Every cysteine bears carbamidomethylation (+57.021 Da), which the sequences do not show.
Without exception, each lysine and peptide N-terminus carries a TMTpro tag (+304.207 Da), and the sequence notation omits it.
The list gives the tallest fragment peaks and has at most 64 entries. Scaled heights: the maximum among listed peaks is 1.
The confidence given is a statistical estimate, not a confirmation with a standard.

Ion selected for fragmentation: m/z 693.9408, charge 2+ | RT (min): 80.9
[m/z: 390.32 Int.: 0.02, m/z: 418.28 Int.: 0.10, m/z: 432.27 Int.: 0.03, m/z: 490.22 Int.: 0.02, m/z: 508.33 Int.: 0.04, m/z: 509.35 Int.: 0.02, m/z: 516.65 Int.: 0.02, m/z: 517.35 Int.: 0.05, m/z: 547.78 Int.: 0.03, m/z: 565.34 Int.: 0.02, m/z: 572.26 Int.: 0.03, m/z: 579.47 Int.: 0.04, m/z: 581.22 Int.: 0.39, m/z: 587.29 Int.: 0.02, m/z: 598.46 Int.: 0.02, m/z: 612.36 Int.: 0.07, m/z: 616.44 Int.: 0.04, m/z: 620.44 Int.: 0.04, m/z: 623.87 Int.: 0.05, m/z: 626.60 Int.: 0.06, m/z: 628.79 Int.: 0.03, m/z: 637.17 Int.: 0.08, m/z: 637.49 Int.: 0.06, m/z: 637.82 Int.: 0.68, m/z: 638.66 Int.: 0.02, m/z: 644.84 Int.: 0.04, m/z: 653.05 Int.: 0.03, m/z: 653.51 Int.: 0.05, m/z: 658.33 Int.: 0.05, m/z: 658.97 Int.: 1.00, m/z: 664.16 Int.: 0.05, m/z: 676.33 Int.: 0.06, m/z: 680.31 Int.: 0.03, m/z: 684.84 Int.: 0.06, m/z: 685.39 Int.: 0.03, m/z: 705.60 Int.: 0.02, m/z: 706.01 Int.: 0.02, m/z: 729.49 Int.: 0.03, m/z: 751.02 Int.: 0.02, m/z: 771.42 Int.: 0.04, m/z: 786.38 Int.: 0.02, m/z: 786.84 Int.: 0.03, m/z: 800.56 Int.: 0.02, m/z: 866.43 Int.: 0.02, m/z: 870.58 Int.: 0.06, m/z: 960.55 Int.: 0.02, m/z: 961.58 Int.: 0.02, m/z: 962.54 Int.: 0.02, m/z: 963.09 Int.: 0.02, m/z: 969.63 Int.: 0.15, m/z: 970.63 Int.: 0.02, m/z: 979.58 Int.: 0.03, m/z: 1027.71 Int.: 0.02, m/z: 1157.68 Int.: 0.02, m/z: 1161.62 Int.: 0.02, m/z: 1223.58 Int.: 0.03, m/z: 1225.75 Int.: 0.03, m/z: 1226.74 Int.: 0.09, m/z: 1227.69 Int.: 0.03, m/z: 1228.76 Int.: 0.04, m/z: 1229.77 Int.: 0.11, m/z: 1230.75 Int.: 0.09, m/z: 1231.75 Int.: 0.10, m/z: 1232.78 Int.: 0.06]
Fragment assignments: {"y7": 587.29, "y8": 658.33, "y9": 771.42, "y10": 870.58, "y11": 969.63, "b1": 418.28, "b2": 517.35, "b3": 616.44, "b4": 729.49, "b5": 800.56, "b8": 1027.71, "b3-H2O": 598.46, "a1": 390.32, "y11 iso1": 970.63}
Call: IVVLAGGIGGAR
ID confidence: 90%
Chemical formula: C56[13C]7H112N16[15N]2O16
Calculated monoisotopic mass: 1385.8679 Da
Intensity explained: 14%
From protein: Phosphoenolpyruvate transferase (fbiA, A0A291Q951)
Position in protein: 7-18
Protein's organism: Streptomyces formicae
Residues the ladder does not order: G6-I8, G9-R12

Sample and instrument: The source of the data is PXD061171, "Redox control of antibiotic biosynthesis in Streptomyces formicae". The analysed material came from Streptomyces formicae. Recorded for this sample: material: whole-cell biomass; medium: SFM agar; time: 5 days growth. For digestion, trypsin was used. Precursors were fragmented using CID; instrument: Orbitrap Eclipse. Expect fragment mass errors of up to 0.5 m/z.